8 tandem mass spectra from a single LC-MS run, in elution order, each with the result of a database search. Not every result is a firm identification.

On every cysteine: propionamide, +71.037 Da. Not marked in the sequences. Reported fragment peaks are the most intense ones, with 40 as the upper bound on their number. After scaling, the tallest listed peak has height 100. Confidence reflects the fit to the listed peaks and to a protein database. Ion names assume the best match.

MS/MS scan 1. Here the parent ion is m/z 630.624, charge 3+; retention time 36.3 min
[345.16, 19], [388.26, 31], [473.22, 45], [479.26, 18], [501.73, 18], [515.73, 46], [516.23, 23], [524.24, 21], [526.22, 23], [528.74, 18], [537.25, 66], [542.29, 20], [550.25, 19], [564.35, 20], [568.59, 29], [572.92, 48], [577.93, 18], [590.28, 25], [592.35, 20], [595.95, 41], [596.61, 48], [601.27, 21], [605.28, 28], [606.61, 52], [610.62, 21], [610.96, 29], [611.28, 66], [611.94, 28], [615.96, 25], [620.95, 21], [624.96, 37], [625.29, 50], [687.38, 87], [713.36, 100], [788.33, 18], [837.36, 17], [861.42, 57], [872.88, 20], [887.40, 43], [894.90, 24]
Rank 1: unassigned

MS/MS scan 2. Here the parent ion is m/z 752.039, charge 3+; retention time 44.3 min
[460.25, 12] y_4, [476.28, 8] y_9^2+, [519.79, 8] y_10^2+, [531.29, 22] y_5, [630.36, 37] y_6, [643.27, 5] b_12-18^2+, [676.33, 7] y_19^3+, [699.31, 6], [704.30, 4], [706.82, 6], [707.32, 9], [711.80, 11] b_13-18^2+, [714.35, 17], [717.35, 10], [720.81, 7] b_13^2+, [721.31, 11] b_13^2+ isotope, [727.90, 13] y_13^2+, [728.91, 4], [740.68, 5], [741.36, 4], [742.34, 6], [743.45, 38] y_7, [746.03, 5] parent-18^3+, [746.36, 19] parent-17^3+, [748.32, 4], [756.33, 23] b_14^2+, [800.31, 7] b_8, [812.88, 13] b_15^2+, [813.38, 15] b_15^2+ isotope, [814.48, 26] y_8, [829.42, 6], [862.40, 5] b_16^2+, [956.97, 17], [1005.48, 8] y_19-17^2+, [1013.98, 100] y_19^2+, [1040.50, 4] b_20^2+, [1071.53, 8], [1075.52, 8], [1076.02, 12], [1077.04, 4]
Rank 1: NIDDGT[-18.0106]SDRPYSHALVAGIDR
ID confidence: 25%
Competing matches: NIDDGTS[-18.0106]DRPYSHALVAGIDR (20%); NIDDGTSD[-18.0106]RPYSHALVAGIDR (15%); NIDD[-18.0106]GTSDRPYSHALVAGIDR (15%)
Same sequence; the site is what is uncertain.

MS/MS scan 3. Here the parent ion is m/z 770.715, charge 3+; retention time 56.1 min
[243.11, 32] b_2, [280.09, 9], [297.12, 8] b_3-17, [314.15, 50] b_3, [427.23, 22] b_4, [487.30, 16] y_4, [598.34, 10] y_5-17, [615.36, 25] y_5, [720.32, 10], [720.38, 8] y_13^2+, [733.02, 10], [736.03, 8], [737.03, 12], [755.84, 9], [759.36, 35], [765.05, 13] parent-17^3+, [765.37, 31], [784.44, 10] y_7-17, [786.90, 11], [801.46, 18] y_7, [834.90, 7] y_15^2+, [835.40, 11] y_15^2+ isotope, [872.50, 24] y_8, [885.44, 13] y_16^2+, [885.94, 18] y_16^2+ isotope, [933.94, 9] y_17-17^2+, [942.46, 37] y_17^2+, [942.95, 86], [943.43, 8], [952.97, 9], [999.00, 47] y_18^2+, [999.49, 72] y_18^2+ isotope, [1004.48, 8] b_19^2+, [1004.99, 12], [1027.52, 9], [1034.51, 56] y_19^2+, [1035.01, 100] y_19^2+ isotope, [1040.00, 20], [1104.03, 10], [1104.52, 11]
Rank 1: NQALNTDNYGHD[-18.0106]LASVQALQR
ID confidence: 60%
Competing matches: NQALNTD[-18.0106]NYGHDLASVQALQR (15%); NQALNT[-18.0106]DNYGHDLASVQALQR (5%)
Same sequence; the site is what is uncertain.

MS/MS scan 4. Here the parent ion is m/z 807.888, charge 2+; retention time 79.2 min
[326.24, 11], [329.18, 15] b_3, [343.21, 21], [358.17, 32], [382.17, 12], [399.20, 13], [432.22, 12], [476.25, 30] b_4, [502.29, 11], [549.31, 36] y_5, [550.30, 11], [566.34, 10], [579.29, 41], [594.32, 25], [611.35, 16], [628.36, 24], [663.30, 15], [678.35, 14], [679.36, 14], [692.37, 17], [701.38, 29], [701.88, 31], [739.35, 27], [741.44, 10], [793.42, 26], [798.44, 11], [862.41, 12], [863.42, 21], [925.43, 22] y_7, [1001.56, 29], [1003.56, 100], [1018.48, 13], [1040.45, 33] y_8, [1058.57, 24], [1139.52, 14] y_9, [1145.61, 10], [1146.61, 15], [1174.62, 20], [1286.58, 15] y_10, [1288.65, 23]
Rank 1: SIQFVDW[+15.9949]CPTGFK
ID confidence: 30%
Competing matches: SIQFVDWCP[+15.9949]TGFK (10%)
Same sequence; the site is what is uncertain.

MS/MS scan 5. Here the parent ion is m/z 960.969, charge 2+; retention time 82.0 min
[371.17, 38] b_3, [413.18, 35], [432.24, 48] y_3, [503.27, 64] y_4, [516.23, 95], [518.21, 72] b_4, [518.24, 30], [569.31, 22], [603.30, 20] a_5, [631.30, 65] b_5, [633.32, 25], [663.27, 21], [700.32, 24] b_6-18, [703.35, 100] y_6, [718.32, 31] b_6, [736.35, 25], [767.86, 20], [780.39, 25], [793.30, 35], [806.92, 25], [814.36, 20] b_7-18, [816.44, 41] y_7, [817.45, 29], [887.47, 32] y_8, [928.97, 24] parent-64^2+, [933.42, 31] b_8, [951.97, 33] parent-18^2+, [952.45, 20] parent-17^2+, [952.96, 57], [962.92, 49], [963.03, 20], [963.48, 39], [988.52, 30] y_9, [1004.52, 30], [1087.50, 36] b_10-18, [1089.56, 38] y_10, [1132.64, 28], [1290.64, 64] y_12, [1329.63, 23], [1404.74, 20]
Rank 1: [+26.0157]-AVCM[+15.9949]LSNTTAIAEAWAR
ID confidence: 90%
Competing matches: none close
Mods: an acetaldehyde adduct on the N-terminus and oxidation on M4
Bonds covered: 11 of 16
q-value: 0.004

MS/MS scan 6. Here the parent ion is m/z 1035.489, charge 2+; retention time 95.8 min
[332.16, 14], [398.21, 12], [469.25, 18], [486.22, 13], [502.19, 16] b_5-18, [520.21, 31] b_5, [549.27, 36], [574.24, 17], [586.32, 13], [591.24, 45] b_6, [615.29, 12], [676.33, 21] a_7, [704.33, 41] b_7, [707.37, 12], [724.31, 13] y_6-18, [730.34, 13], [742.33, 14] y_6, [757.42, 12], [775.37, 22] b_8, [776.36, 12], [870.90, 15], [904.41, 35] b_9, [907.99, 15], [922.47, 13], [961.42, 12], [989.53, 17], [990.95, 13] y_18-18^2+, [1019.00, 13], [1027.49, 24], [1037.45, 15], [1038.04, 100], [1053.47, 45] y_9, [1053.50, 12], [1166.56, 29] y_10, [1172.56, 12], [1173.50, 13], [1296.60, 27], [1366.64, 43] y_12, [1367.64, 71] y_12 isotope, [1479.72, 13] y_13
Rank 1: AAFDDAIAELDT[-18.0106]LSEESYK
ID confidence: 15%
Competing matches: AAFDDAIAELD[-18.0106]TLSEESYK (10%)
Same sequence; the site is what is uncertain.

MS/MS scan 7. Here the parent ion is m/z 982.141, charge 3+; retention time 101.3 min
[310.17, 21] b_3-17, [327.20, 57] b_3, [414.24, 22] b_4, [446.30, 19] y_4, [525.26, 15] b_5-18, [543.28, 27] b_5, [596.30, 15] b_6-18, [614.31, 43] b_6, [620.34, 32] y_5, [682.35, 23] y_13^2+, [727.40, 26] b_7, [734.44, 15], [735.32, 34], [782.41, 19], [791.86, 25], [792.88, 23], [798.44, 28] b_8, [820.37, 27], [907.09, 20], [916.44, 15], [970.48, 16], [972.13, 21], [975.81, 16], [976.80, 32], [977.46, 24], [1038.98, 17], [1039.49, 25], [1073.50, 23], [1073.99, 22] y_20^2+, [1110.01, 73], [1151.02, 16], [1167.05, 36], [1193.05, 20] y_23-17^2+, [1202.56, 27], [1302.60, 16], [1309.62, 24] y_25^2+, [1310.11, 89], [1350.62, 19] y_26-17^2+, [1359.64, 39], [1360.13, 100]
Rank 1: NLVSEAIAAGIFNDLGSGSNIDLCVISK, carrying an iron(III) ion in place of three protons (+52.911 Da) at an undetermined site
ID confidence: 40%
Competing matches: none close

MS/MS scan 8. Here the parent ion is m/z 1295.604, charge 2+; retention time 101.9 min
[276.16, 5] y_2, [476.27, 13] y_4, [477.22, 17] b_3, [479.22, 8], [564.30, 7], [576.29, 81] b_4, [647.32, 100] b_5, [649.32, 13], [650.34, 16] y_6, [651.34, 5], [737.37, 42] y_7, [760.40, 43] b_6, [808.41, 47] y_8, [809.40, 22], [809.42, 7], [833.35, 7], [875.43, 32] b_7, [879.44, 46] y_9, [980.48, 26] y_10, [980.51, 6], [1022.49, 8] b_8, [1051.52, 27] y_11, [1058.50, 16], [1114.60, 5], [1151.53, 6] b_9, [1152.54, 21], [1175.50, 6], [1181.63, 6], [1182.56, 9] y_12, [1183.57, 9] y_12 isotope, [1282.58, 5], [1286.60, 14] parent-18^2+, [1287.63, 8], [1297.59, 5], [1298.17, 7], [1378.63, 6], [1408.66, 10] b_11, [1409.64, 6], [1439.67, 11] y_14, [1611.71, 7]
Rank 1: [+26.0157]-LCYVALDFEQEMATAASSSSLEK
ID confidence: 90%
Competing matches: none close
Mods: an acetaldehyde adduct on the N-terminus
Bonds covered: 16 of 22
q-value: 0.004

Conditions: Species sampled: Homo sapiens. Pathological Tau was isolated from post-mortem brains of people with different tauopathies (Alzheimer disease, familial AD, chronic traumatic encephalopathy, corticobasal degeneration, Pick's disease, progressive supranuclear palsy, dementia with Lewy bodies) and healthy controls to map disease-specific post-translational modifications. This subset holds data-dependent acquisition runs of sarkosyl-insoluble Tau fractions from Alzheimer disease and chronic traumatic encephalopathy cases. The peptides result from digestion with trypsin. Mass spectrometer: timsTOF Pro.